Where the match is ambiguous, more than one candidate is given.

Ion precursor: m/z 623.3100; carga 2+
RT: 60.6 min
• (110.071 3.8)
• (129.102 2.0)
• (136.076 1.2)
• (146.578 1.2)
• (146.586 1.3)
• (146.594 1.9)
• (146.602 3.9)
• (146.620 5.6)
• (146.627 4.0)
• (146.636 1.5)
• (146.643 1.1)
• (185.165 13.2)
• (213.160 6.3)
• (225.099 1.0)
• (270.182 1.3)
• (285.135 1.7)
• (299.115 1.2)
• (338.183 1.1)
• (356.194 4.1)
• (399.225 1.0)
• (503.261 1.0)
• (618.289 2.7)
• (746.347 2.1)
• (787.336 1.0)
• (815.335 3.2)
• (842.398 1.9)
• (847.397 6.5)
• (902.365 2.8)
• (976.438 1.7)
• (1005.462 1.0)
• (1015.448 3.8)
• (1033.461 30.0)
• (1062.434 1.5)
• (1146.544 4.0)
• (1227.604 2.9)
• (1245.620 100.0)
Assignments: {"356.19": "y3 +HSL", "503.26": "y4 +F", "618.29": "y5 +D", "746.35": "y6 +Q", "847.40": "y7 +T", "976.44": "y8 +E", "1033.46": "y9 +G", "1146.54": "y10 +L", "213.16": "b2 +VL", "270.18": "b3 +G", "399.23": "b4 +E", "338.18": "y3-H2O", "1015.45": "y9-H2O", "185.17": "a2", "1245.62": "p", "110.07": "Imm-H"}
Interpretation: VLGETQDFHSL
Estimated confidence: 99%
Competing matches: none in contention
Formula: C55H84N14O19
Calculated mass: 1244.6037 Da
Precursor error: +1.4 ppm
Share of listed intensity explained: 81%
Bonds covered: 8 of 10
Protein's organism: Homo sapiens
Measured neutral mass: 1244.605 Da

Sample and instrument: The sample derives from Homo sapiens. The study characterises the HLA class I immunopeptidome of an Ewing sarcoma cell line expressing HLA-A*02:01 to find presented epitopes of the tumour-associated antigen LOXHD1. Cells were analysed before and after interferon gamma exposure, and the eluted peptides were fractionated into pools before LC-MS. Proteolytic digestion was not part of the sample preparation. The mass spectrometer was Orbitrap Fusion.